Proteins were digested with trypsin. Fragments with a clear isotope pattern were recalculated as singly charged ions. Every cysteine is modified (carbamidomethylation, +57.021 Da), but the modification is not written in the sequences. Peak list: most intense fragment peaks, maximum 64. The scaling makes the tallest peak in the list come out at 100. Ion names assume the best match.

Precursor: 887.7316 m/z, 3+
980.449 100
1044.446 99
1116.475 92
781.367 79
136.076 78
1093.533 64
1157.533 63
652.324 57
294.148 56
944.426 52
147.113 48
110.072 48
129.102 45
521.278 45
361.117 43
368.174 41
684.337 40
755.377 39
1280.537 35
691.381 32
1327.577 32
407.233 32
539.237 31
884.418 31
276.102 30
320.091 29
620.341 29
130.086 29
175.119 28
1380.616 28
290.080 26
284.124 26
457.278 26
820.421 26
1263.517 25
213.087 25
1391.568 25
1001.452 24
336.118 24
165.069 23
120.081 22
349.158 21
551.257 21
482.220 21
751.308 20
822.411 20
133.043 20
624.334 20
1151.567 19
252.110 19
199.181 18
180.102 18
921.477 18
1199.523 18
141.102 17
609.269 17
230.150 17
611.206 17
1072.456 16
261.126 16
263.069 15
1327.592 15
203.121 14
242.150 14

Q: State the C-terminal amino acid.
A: That is lysine (K).

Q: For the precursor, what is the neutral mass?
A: Computed: 2660.173 Da. Method: (m/z − 1.00728) × 3.

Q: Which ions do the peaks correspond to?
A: imm. H (110.072), y_1-H2O (129.102), y_1-NH3 (130.086), imm. C(cam) (133.043), imm. Y (136.076), y_1 (147.113), a_2 (203.121), y_2-CH4SO (230.150), int QL (242.150), int HN (252.110), int LM[Oxidation] (261.126), int DM[Oxidation] (263.069), int M[Oxidation]Q (276.102), int CE (290.080), y_2 (294.148), int GDM[Oxidation] (320.091), int YGD (336.118), int CEA (361.117), b_3 (368.174), y_3 (407.233), y_4-CH4SO (457.278), b_4 (482.220), y_4 (521.278), b_5 (539.237), y_5-CH4SO (620.341), b_6 (652.324), y_5 (684.337), y_6-CH4SO (691.381), y_6 (755.377), b_7 (781.367), y_7-CH4SO (820.421), y_7 (884.418), b_8 (944.426), y_8-CH4SO (980.449), b_9 (1001.452), y_8 (1044.446), y_9-CH4SO (1093.533), b_10 (1116.475), y_9 (1157.533), b_11 (1263.517), b_12-CH4SO (1327.577), b_12 (1391.568)

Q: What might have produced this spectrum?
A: MVHNGIEYGDM[Oxidation]QLICEAYNLM[Oxidation]K, 99%